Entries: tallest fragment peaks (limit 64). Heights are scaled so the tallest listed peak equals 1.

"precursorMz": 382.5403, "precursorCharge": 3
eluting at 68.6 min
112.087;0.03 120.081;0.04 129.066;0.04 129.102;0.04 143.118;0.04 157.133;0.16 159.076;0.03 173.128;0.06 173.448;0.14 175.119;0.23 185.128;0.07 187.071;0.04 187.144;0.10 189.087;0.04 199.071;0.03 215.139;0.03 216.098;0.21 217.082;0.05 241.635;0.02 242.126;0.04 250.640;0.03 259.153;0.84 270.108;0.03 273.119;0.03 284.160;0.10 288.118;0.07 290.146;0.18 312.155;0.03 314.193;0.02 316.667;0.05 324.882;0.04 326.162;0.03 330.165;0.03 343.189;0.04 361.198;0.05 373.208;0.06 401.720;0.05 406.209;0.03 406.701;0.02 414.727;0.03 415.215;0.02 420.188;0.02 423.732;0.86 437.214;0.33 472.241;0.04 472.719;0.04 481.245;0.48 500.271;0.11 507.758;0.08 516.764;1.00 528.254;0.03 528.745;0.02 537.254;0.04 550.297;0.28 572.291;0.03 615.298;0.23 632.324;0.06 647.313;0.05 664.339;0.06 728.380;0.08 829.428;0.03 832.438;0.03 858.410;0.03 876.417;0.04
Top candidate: IADTIDWRR
How sure: 0.99
Molecular formula: C50H80N16O15
Monoisotopic mass: 1144.5989 Da
Mass error: +0.1 ppm
Backbone bonds with an ion: 7 of 8
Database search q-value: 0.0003
Neutral mass: 1144.599 Da
Order not shown by the fragments: W7-R8
Fragment assignments: y1 at 175.119, y3^2+ at 259.153, y4 at 632.324, y4^2+ at 316.667, y5^2+ at 373.208, y6^2+ at 423.732, y7^2+ at 481.245, y8^2+ at 516.764, b2 at 185.128, y2-NH3 at 314.193, y3-NH3 at 500.271, y3-NH3^2+ at 250.640, y4-NH3 at 615.298, y5-NH3 at 728.380, y6-NH3 at 829.428, y6-H2O^2+ at 414.727, y6-NH3^2+ at 415.215, y7-H2O^2+ at 472.241, y8-H2O^2+ at 507.758, a2 at 157.133, internal-AD-CO at 159.076, internal-AD at 187.071, internal-TI-CO at 187.144, internal-DT-CO at 189.087, internal-DT-H2O at 199.071, internal-TI at 215.139, internal-DT at 217.082, internal-ADT-H2O at 270.108, internal-ADT at 288.118, internal-DTI-H2O at 312.155, internal-DTI at 330.165, internal-WR at 343.189, Imm-R-NH3 at 112.087

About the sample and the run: Experimental condition: material: cell lysate; treatment: vehicle (DMSO); time: 4 h. Enzyme used for proteolysis: trypsin. Mass spectrometer: Orbitrap Fusion.